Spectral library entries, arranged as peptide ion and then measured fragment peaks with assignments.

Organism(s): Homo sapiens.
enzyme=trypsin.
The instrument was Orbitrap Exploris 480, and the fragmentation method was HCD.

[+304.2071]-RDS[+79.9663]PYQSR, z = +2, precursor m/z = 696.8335
112.09 7% <immonium R-NH3>
113.07 1%
115.09 2%
136.08 2% <immonium Y>
158.09 2% <y1-NH3>
159.08 1%
175.12 13% <y1>
179.17 1%
233.18 2%
262.15 2% <y2>
272.17 15%
305.21 3% <tag ion>
373.18 1% <y3-NH3>
389.18 2% <int. PYQ>
390.21 1% <y3>
418.30 3%
419.26 2%
419.30 4%
444.29 1%
461.32 5% <b1>
478.34 2%
479.33 2%
504.36 5%
520.79 2%
526.28 2%
555.25 2%
555.36 1%
559.31 4% <b2-NH3>
560.79 1% <b7-H3PO4^2>
568.82 3%
569.27 2%
569.80 4%
576.34 14% <b2>
577.82 10%
578.80 2%
589.83 7%
598.33 1%
598.84 21%
607.84 5%
617.37 2%
617.83 5%
625.33 2%
626.83 21%
628.34 4%
630.33 3%
632.31 2% <y5-H2O>
632.84 3%
633.29 2% <y5-NH3>
633.85 4%
635.83 1%
638.84 9%
639.33 29%
641.85 1%
645.36 20% <b3-H3PO4>
647.84 100% <p-H3PO4^2>
650.26 1%
650.32 29% <y5>
656.85 58%
664.30 2%
669.96 1%
688.32 2% <p-NH3^2>
701.33 3%
702.33 1%
719.35 14% <y6-H3PO4>
737.36 10%
799.32 3% <y6-H2O>
817.34 3%
834.37 4% <y7-H3PO4>
835.36 2%
852.39 3%
975.46 1%
983.46 2%
994.50 2%
1036.53 3%
1074.51 3%
1080.53 2%
1091.53 2%
1092.53 5%
1094.53 2%
1095.54 2%
1097.54 2%
1098.54 3%
1099.50 1%
1110.59 2%
1116.52 3%
1117.52 4%
1119.53 2%
1120.54 3%
1121.54 3%
1122.53 4%
1133.54 2%
1134.54 6%
1137.57 3%
1138.57 6%
1146.53 1%
1155.61 6%
1156.58 2%
1162.55 3%
1166.55 1%
1168.57 2%
Assignment confidence: 0.99

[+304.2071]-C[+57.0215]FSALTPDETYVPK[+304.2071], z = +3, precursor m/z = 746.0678
110.07 51%
110.08 3%
120.08 8% <immonium F>
136.08 20% <immonium Y>
139.09 4%
141.10 8%
159.09 7%
167.08 5%
169.10 9%
175.12 11%
181.10 3%
183.15 3%
185.09 5%
195.11 3%
211.15 3%
213.09 17%
230.17 11%
233.18 3%
240.10 3%
240.14 5%
258.11 4%
264.14 3%
274.69 8% <y2^2>
285.67 4%
286.17 5% <int. ALT>
305.21 12% <tag ion>
314.13 4% <int. TPD>
322.70 6%
323.23 20%
328.11 5%
341.17 6%
342.13 14% <int. PDE>
371.23 4%
374.24 13%
376.69 5%
388.29 7%
402.25 4%
406.75 4%
408.23 4%
417.72 3%
425.17 18%
434.26 4%
442.27 3%
443.18 8% <int. TPDE>
451.32 26% <y1>
461.31 4%
465.25 6% <b1>
492.76 4%
503.28 3%
508.30 3%
521.29 11%
538.35 3%
540.29 7%
547.34 11%
548.37 100% <y2>
554.32 3%
562.38 3%
570.34 17%
588.23 3%
610.37 3%
612.32 7% <b2>
624.39 4%
631.30 8%
633.39 4%
647.44 11% <y3>
652.30 8%
655.32 39%
674.46 3%
675.46 6%
681.33 3% <b3-H2O>
697.44 8%
699.35 13% <b3>
706.44 4%
721.40 3%
722.40 3%
729.30 3%
738.43 44%
739.43 46%
742.39 4% <a4>
765.41 5%
770.38 30% <b4>
783.35 3%
832.42 3%
834.42 3%
851.51 4%
855.48 3% <a5>
861.50 3%
862.50 4%
883.47 26% <b5>
940.50 7%
948.01 3%
948.51 5%
954.56 3%
956.52 3% <a6>
957.52 4%
960.48 3%
961.48 3%
966.51 7% <b6-H2O>
984.51 39% <b6>
990.57 3%
Assignment confidence: 0.99

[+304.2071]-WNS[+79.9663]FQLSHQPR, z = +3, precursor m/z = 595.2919
110.07 31% <immonium H>
112.09 3% <immonium R-NH3>
120.08 44% <immonium F>
136.08 3%
144.08 5%
158.09 3% <y1-NH3>
159.09 8% <immonium W>
160.08 4%
165.10 4%
172.08 14%
175.12 15% <y1>
184.07 4%
189.10 8%
208.11 4%
213.09 3%
225.10 14% <int. SH>
230.17 7%
231.11 3%
232.11 4%
232.15 5%
244.11 3%
255.15 7% <y2-NH3>
258.12 3%
266.13 9% <int. HQ>
269.09 3%
269.15 13% <y4^2>
272.17 42% <y2>
274.69 3%
276.13 3% <int. FQ>
286.12 5%
303.14 10%
305.21 16% <tag ion>
312.66 8% <y5^2>
323.23 5%
337.68 12%
345.16 4%
353.16 13% <int. SHQ>
365.19 6%
366.18 4%
369.26 11%
374.71 6%
382.22 6% <y3-H2O>
383.20 7% <y3-NH3>
388.29 6%
388.71 12%
393.69 3%
396.72 5%
397.22 100%
400.23 26% <y3>
411.22 7%
419.73 13%
424.23 4% <y7-H2O^2>
424.72 7% <y7-NH3^2>
449.21 3%
451.32 13%
463.30 13% <a1>
466.24 10% <int. QLSH>
474.33 3%
474.83 4%
475.24 6%
491.29 35% <b1>
508.32 10%
508.84 6%
517.85 12%
537.29 43% <y4>
548.37 7%
560.89 4%
562.63 3% <p-H3PO4^3>
574.39 5%
574.89 7%
577.27 6%
593.34 3%
605.34 40% <b2>
607.30 4% <y5-NH3>
622.36 3%
624.32 95% <y5>
647.35 3%
674.36 42% <b3-H3PO4>
686.41 12%
692.37 4%
696.43 3%
719.40 4% <y6-H2O>
720.38 5% <y6-NH3>
737.41 81% <y6>
747.39 4%
793.43 17%
821.43 32% <b4-H3PO4>
830.43 3%
838.46 4%
847.45 5% <y7-H2O>
848.44 25% <y7-NH3>
865.46 37% <y7>
876.44 3%
921.49 7%
949.48 21% <b5-H3PO4>
1012.53 4% <y8>
1062.57 4% <b6-H3PO4>
1081.56 5% <y9-H3PO4>
1178.58 5%
1195.60 15% <y10-H3PO4>
Assignment confidence: 0.99

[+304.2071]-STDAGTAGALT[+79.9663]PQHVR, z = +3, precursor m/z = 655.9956
110.07 19% <immonium H>
113.07 6%
115.09 6%
141.07 5% <int. GT-H2O>
157.06 5%
159.08 6% <int. GT>
167.08 3%
171.11 4%
175.12 27% <y1>
181.10 5%
184.11 3%
197.13 9%
209.09 3%
212.10 10% <int. AGT-H2O>
226.12 6% <int. PQ>
230.11 5% <int. AGT>
230.17 8%
232.18 4%
233.18 6%
274.19 9% <y2>
295.66 6%
305.22 16% <tag ion>
318.21 4%
318.68 12% <y5^2>
323.23 8%
325.19 4%
340.18 9%
360.20 17% <y6-H3PO4^2>
368.69 9%
373.23 5%
374.20 11%
387.21 4%
388.29 4%
392.25 18% <b1>
394.22 7% <y3-NH3>
396.21 11%
401.21 8%
405.22 6%
410.21 30%
411.25 21% <y3>
416.74 10% <y7-H3PO4^2>
419.22 14%
424.17 4%
431.73 18%
445.73 23%
451.32 19%
465.24 3%
474.24 14%
475.28 7% <b2-H2O>
480.77 7% <y9-H3PO4^2>
483.25 5%
493.29 10% <b2>
516.29 5% <y10-H3PO4^2>
538.35 14%
539.31 11% <y4>
549.29 4%
555.31 3%
590.31 4% <b3-H2O>
607.32 4%
608.32 100% <b3>
618.35 5%
619.33 7% <y5-NH3>
635.40 23%
636.36 94% <y5>
651.36 4% <a4>
678.39 4%
679.36 33% <b4>
690.27 5%
702.37 4%
718.37 4% <b5-H2O>
719.39 49% <y6-H3PO4>
736.38 71% <b5>
746.44 5%
747.39 6%
775.74 4%
786.42 5%
788.41 7%
793.40 11%
799.36 4% <y6-H2O>
809.43 7% <a6>
819.41 29% <b6-H2O>
832.48 37% <y7-H3PO4>
836.44 3%
837.43 26% <b6>
850.49 5%
890.45 4% <b7-H2O>
903.52 15% <y8-H3PO4>
908.47 9% <b7>
943.51 4%
947.48 4% <b8-H2O>
960.54 46% <y9-H3PO4>
965.49 14% <b8>
978.55 9%
1031.58 19% <y10-H3PO4>
1036.53 10% <b9>
1049.58 4%
1058.52 3% <y9>
1104.55 3%
1133.62 3%
1232.65 4% <b11-H3PO4>
Assignment confidence: 0.99